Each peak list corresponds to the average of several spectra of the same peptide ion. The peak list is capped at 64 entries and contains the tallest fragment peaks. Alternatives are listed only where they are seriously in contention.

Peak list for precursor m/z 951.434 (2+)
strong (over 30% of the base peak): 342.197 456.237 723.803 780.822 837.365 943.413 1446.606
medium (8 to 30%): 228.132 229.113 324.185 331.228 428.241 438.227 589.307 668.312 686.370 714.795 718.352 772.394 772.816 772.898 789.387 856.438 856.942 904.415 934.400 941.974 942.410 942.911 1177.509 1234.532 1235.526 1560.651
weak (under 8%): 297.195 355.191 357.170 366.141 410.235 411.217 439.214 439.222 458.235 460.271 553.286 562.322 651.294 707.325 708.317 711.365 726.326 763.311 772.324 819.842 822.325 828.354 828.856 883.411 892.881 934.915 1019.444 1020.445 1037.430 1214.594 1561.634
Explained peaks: y3 +ALK = 331.228; y4 +E = 460.271; y5 +E = 589.307; y6 +E = 718.352; y7 +A = 789.387; y8 +D = 904.415; y9 +D = 1019.444; y11 +GT = 1177.509; y12 +G = 1234.532; y14 +PD = 1446.606; y14++ = 723.803; y15 +N = 1560.651; y15++ = 780.822; y16++ +I = 837.365; b2 +EV = 229.113; b3 +I = 342.197; b4 +N = 456.237; b5 +P = 553.286; b6 +D = 668.312; b9 +GGT = 883.411; y14-H2O++ = 714.795; y15-NH3++ = 772.324; y16-H2O++ = 828.354; y16-NH3++ = 828.856; b3-H2O = 324.185; b4-H2O = 438.227; b4-NH3 = 439.222; b6-NH3 = 651.294; b7-H2O = 707.325; b7-NH3 = 708.317; a4 = 428.241; prec-H2O++ = 942.410; prec-NH3++ = 942.911; int IN = 228.132; y15-NH3++ isotope = 772.816; prec-NH3++ isotope = 943.413; y9 isotope = 1020.445; y12 isotope = 1235.526; y15 isotope = 1561.634
Likeliest peptide: EVINPDGGTDDAEEEALK (confidence 0.99)
Modified residues: none; Molecular formula: C78H124N20O35; Theoretical neutral mass: 1900.8538 Da; Bond coverage: 13 of 17; Order not shown by the fragments: E1-V2, G8-T9, A16-K18

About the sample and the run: Sample source (organism): Zea mays. How were the ions fragmented? By CID.